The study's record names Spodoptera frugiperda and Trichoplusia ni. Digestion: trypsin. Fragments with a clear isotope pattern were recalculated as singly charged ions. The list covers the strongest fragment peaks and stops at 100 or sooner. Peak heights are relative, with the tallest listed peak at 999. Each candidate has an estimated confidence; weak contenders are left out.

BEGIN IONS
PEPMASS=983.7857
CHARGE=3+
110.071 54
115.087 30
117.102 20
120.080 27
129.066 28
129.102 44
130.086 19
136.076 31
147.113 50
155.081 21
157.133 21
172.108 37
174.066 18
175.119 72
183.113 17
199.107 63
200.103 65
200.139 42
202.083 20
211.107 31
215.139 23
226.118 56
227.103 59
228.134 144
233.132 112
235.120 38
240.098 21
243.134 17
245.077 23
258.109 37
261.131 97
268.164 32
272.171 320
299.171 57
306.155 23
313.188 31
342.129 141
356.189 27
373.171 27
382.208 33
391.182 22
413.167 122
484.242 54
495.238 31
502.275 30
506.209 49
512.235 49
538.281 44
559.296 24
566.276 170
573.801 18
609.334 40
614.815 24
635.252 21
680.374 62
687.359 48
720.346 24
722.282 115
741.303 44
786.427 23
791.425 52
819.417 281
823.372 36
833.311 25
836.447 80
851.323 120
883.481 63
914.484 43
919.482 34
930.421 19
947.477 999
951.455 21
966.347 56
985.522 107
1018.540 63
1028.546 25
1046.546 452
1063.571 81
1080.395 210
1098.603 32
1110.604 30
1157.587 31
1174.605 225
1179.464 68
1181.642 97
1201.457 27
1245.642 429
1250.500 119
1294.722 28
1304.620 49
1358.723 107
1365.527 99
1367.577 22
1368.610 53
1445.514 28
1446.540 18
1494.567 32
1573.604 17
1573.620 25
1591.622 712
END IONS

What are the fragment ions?
y1 +K (147.113) | y3 +ED (391.182) | y4 +D (506.209) | y5 +E (635.252) | y6 +S (722.282) | y7 +E (851.323) | y8 +D (966.347) | y9 +N (1080.395) | y10 +V (1179.464) | y11 +A (1250.500) | y12 +D (1365.527) | y13 +E (1494.567) | y14 +P (1591.622) | b4 (495.238) | b5 +A (566.276) | b7 +PG (720.346) | b8 +V (819.417) | b9 +Q (947.477) | b10 +V (1046.546) | b11 +Q (1174.605) | b12 +A (1245.642) | b13 +I (1358.723) | y1-H2O (129.102) | y1-NH3 (130.086) | y3-H2O (373.171) | y7-H2O (833.311) | y14-H2O (1573.620) | b5-CH4SO (502.275) | b9-CH4SO (883.481) | b11-CH4SO (1110.604) | b12-CH4SO (1181.642) | b12-NH3++ (614.815) | b13-CH4SO (1294.722) | a2 (233.132) | a5 (538.281) | a8 (791.425) | a9 (919.482) | int PG (155.081) | int QA-CO (172.108) | int PE-CO (199.107) | int QA (200.103) | int VQ-CO (200.139) | int APG (226.118) | int PE (227.103) | int VQ (228.134) | int PH (235.120) | int ED (245.077) | int VQA (299.171) | int PHA (306.155) | int QAI (313.188) | int PED (342.129) | int PGVQ (382.208) | int PEDA (413.167) | int PEDAV (512.235) | int PHAPGV (559.296) | int PGVQVQ (609.334) | imm(H) (110.071)

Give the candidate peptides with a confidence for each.
M(+15.99)LPHAPGVQVQAIPEDAVNDESEDEDK
Confidence: 99%
Not ruled out: none found

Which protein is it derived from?
Histone deacetylase (LOC118273826, A0A9R0DBA9, Spodoptera frugiperda), residues 372 to 398 (shared; other genes: 3).

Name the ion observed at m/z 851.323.
mz=851.323; ion=y7; description=the last 7 residues (ESEDEDK), charge 1+

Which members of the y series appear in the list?
y1, y3, y4, y5, y6, y7, y8, y9, y10, y11, y12, y13 and y14.